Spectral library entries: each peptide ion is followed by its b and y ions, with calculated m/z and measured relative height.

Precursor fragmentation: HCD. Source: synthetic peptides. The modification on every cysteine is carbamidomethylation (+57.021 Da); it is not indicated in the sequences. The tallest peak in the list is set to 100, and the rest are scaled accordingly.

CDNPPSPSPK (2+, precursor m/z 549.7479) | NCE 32
147.1128   1 <y1>
244.1656   14 <y2>
276.0649   33 <b2>
306.6712   2 <y6++>
331.1976   3 <y3>
355.1976   16 <y7++>
390.1078   29 <b3>
412.2191   1 <y8++>
428.2504   15 <y4>
487.1606   2 <b4>
515.2824   7 <y5>
584.2133   1 <b5>
612.3351   38 <y6>
671.2454   1 <b6>
709.3879   100 <y7>
823.4308   20 <y8>
855.3301   1 <b8>
938.4578   6 <y9>

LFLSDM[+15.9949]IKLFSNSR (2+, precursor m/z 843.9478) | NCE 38
175.1190   20 <y1>
261.1598   100 <b2>
374.2438   8 <b3>
376.1939   8 <y3>
426.2403   7 <y7++>
463.2259   33 <y4>
556.3000   5 <y9++>
610.2944   69 <y5>
657.3295   5 <y11++>
713.8716   2 <y12++>
723.3784   86 <y6>
787.4058   5 <y13++>
836.4222   4 <b7>
851.4734   80 <y7>
964.5574   29 <y8>
1111.5929   2 <y9>
1313.6519   5 <y11>

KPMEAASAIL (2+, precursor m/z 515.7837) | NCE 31
132.1019   31 <y1>
226.1550   1 <b2>
245.1860   8 <y2>
357.1955   2 <b3>
486.2381   3 <b4>
557.2752   4 <b5>
628.3123   6 <b6>
715.3444   19 <b7>
786.3815   100 <b8>
899.4655   21 <b9>

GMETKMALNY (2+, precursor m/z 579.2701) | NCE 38
182.0812   100 <y1>
189.0692   60 <b2>
296.1241   35 <y2>
318.1118   23 <b3>
409.2082   2 <y3>
419.1595   20 <b4>
547.2545   10 <b5>
678.2949   30 <b6>
739.3807   10 <y6>
749.3320   43 <b7>
840.4284   8 <y7>
862.4161   16 <b8>
969.4710   5 <y8>

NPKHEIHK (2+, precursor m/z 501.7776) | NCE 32
147.1128   100 <y1>
284.1717   31 <y2>
332.1823   5 <y5++>
340.1979   7 <b3>
396.2298   17 <y6++>
397.2558   10 <y3>
428.7249   19 <b7++>
444.7561   62 <y7++>
526.2984   23 <y4>
606.2994   7 <b5>
663.3573   55 <y5>
719.3835   20 <b6>
791.4523   14 <y6>
856.4424   17 <b7>

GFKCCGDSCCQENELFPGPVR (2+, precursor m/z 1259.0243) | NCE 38
175.1190   20 <y1>
205.0972   2 <b2>
333.1921   3 <b3>
371.2401   9 <y3>
428.2616   10 <y4>
493.2228   19 <b4>
525.3143   100 <y5>
653.2534   4 <b5>
672.3828   25 <y6>
785.4669   18 <y7>
825.3018   3 <b7>
914.5094   8 <y8>
1028.5524   18 <y9>
1157.5950   7 <y10>
1285.6536   5 <y11>
1445.6842   9 <y12>
1605.7148   6 <y13>
1692.7468   9 <y14>
1807.7738   3 <y15>
1864.7953   6 <y16>

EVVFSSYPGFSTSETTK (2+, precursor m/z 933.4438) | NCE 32
147.1128   4 <y1>
229.1183   57 <b2>
248.1605   3 <y2>
328.1867   26 <b3>
349.2082   6 <y3>
475.2551   6 <b4>
478.2508   3 <y4>
527.7562   8 <y10++>
565.2828   13 <y5>
649.3192   2 <b6>
666.3304   8 <y6>
753.3625   13 <y7>
900.4309   5 <y8>
957.4524   9 <y9>
1054.5051   100 <y10>
1217.5685   16 <y11>
1304.6005   11 <y12>
1391.6326   12 <y13>
1538.7009   8 <y14>

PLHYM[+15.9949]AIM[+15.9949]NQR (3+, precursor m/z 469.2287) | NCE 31
175.1190   10 <y1>
211.1441   2 <b2>
256.1368   6 <b4++>
282.6316   2 <y4++>
303.1775   8 <y2>
329.6545   63 <b5++>
339.1736   4 <y5++>
348.2030   19 <b3>
365.1731   30 <b6++>
417.2205   41 <y3>
421.7151   2 <b7++>
511.2664   12 <b4>
564.2559   100 <y4>
598.2710   6 <y9++>
654.8130   2 <y10++>
658.3018   19 <b5>
677.3399   13 <y5>
729.3389   56 <b6>
748.3770   13 <y6>
842.4229   7 <b7>

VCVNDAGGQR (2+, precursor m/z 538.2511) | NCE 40
175.1190   17 <y1>
260.1064   71 <b2>
303.1775   2 <y2>
359.1747   3 <b3>
360.1990   6 <y3>
417.2205   29 <y4>
488.2576   91 <y5>
488.7169   1 <y9++>
603.2845   30 <y6>
717.3275   99 <y7>
816.3959   100 <y8>
976.4265   20 <y9>

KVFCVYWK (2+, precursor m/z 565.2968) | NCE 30
147.1128   22 <y1>
228.1707   9 <b2>
333.1921   30 <y2>
375.2391   3 <b3>
451.7151   2 <y6++>
496.2554   22 <y3>
535.2697   2 <b4>
595.3239   10 <y4>
634.3381   9 <b5>
755.3545   19 <y5>
797.4014   17 <b6>
902.4229   100 <y6>
983.4808   8 <b7>
1001.4913   47 <y7>

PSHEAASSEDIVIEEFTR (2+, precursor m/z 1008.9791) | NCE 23
175.1190   11 <y1>
322.1510   23 <b3>
451.1936   56 <b4>
522.2307   61 <b5>
552.2776   36 <y4>
593.2678   100 <b6>
680.2998   47 <b7>
681.3203   67 <y5>
767.3318   12 <b8>
794.4043   49 <y6>
893.4727   41 <y7>
896.3745   13 <b9>
916.9367   98 <y16++>
960.4527   29 <y17++>
1006.5568   33 <y8>
1011.4014   31 <b10>
1121.5837   30 <y9>
1124.4855   33 <b11>
1223.5538   31 <b12>
1250.6263   12 <y10>
1336.6379   33 <b13>
1337.6583   59 <y11>
1424.6903   82 <y12>
1465.6805   10 <b14>
1495.7275   36 <y13>
1566.7646   30 <y14>